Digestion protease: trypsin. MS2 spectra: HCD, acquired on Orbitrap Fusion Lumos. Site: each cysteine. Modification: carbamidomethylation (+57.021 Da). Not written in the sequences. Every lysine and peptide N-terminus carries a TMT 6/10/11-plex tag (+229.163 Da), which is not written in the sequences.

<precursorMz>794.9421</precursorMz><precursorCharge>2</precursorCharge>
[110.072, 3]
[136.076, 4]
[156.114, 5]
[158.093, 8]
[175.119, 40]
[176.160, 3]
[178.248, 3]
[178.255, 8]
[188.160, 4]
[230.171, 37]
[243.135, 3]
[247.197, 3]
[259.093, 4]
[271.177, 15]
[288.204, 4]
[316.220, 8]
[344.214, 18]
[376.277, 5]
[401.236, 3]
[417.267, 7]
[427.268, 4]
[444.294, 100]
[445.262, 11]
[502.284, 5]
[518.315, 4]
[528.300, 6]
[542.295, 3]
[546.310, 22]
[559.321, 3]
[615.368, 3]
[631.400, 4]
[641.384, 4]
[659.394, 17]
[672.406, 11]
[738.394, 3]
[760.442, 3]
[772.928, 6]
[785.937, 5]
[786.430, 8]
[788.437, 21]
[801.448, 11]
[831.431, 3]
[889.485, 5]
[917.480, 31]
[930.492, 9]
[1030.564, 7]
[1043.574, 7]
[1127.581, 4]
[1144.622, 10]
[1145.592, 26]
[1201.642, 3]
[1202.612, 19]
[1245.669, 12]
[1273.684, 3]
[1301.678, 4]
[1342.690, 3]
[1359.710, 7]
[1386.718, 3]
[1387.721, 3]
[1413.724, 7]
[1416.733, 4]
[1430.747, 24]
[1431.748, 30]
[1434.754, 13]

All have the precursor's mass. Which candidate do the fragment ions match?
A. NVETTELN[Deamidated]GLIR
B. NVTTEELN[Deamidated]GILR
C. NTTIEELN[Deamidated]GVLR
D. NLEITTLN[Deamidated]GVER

Choice C, NTTIEELN[Deamidated]GVLR.

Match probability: 0.99
Annotation: 158.093 (y1-NH3), 175.119 (y1), 230.171 (cleaved tag), 243.135 (internal-IE), 259.093 (internal-EE), 271.177 (y2-NH3), 288.204 (y2), 316.220 (a1), 344.214 (b1), 417.267 (a2), 427.268 (y4-NH3), 444.294 (y4), 445.262 (b2), 518.315 (a3), 528.300 (b3-H2O), 542.295 (y5-NH3), 546.310 (b3), 559.321 (y5), 631.400 (a4), 641.384 (b4-H2O), 659.394 (b4), 672.406 (y6), 760.442 (a5), 785.937 (precursor-H2O^2+), 786.430 (precursor-NH3^2+), 788.437 (b5), 801.448 (y7), 889.485 (a6), 917.480 (b6), 930.492 (y8), 1030.564 (b7), 1043.574 (y9), 1127.581 (b8-H2O), 1144.622 (y10), 1145.592 (b8), 1202.612 (b9), 1245.669 (y11), 1273.684 (a10), 1301.678 (b10)